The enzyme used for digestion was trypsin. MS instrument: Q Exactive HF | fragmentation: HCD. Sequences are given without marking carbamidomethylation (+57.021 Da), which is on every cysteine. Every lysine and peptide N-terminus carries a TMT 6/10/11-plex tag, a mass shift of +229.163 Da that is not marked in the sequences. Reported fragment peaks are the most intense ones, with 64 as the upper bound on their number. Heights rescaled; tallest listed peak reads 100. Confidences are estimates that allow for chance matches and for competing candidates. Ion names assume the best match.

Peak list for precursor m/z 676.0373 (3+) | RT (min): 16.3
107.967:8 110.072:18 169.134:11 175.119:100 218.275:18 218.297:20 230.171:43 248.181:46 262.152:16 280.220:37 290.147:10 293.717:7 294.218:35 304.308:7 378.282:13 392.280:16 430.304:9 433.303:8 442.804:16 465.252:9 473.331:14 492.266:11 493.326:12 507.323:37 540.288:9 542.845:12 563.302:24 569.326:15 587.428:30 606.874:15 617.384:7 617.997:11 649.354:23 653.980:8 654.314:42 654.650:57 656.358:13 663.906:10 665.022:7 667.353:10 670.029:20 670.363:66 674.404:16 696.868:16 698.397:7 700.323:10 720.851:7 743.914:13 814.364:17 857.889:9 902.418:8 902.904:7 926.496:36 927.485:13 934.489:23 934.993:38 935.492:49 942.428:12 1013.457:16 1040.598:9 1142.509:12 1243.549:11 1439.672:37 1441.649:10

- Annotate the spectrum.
  175.119 -> y1, 290.147 -> y2, 540.288 -> y4, 700.323 -> y5, 814.364 -> y6, 942.428 -> y7, 1013.457 -> y8, 1142.509 -> y9, 1243.549 -> y10, 1439.672 -> y12, 587.428 -> b1, 294.218 -> b1++, 392.280 -> b3++, 442.804 -> b4++, 507.323 -> b5++, 542.845 -> b6++, 606.874 -> b7++, 743.914 -> b9++, 926.496 -> b12++, 670.029 -> p-H2O+++, 670.363 -> p-NH3+++, 110.072 -> immonium H, 230.171 -> whole tag

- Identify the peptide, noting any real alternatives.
  KPVTEAQNCHLDR (confidence 0.99)

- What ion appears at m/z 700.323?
  m/z 700.323 is identified as y5, representing the last 5 residues (CHLDR), charge 1+.

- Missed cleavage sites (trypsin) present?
  No.